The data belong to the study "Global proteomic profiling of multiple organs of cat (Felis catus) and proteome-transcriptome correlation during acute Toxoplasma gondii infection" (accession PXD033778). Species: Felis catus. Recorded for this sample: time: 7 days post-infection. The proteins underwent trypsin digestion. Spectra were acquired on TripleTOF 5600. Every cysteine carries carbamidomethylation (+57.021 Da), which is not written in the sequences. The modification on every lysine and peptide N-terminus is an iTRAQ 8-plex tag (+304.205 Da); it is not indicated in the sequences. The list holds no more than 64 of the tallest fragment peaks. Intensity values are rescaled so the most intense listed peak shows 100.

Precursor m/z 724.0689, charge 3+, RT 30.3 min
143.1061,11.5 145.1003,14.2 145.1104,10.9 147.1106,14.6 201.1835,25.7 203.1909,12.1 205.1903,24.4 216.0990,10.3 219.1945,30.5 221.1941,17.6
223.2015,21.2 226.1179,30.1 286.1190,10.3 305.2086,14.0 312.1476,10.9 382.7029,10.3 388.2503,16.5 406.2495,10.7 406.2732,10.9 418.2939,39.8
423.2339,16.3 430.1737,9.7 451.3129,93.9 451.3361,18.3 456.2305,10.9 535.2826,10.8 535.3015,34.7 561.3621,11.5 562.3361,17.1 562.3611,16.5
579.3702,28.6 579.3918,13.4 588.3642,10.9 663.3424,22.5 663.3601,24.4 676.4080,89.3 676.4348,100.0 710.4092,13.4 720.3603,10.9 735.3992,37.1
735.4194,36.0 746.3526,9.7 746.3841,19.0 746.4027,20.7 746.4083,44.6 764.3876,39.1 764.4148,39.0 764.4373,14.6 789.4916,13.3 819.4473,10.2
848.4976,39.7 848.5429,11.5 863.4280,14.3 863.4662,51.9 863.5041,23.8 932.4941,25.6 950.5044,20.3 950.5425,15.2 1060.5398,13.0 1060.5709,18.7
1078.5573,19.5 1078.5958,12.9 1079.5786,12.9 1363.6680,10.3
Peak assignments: 305.2086 (cleaved tag); 451.3129 (y1); 535.3015 (b2); 561.3621 (y2-H2O); 562.3611 (y2-NH3); 579.3702 (y2); 663.3601 (b3); 676.4348 (y3); 746.4027 (b4-H2O); 764.4148 (b4); 863.4662 (b5); 932.4941 (b6-H2O); 950.5044 (b6); 1060.5709 (b7-H2O); 1078.5573 (b7); 1363.6680 (b10-H2O)
Top hit: TEQTVSQMTALPQK - very strong, 99%
Modified residues: only the fixed ones; Molecular formula: C79[13C]14H160N24[15N]2O30S; Theoretical neutral mass: 2169.1925 Da; Error: -3.5 ppm; Bond coverage: 9 of 13; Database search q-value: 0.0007; From protein: Prostacyclin synthase (PTGIS, A0ABI7XVQ9); Position in protein: 320-333; Stretches of unproven order: T1-E2, M8-L11